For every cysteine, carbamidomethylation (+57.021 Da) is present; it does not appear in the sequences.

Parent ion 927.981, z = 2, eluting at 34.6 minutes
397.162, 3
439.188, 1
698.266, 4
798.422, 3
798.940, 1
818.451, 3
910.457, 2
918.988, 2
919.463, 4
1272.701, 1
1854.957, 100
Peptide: MQHWDILLSNQVDKK - fairly confident, 90%
Modifications: none | Calculated monoisotopic mass: 1853.9458 Da | Bonds covered: 4 of 14 | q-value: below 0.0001 | Observed mass: 1853.947 Da | Order not fixed by the main ion series: M1-Q2, I6-K15
Annotated peaks:
397.162, 3 = b3
439.188, 1 = unassigned
698.266, 4 = b5
798.422, 3 = y13^2
798.940, 1 = unassigned
818.451, 3 = unassigned
910.457, 2 = unassigned
918.988, 2 = unassigned
919.463, 4 = prec-NH3^2
1272.701, 1 = y11
1854.957, 100 = unassigned

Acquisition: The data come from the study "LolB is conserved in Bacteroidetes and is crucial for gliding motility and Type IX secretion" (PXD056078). Species: Flavobacterium johnsoniae. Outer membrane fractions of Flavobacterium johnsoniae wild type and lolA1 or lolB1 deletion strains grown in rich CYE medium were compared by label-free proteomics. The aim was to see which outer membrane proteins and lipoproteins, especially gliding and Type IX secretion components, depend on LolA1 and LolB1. Protease for the digest: trypsin. Acquisition was done on timsTOF Pro.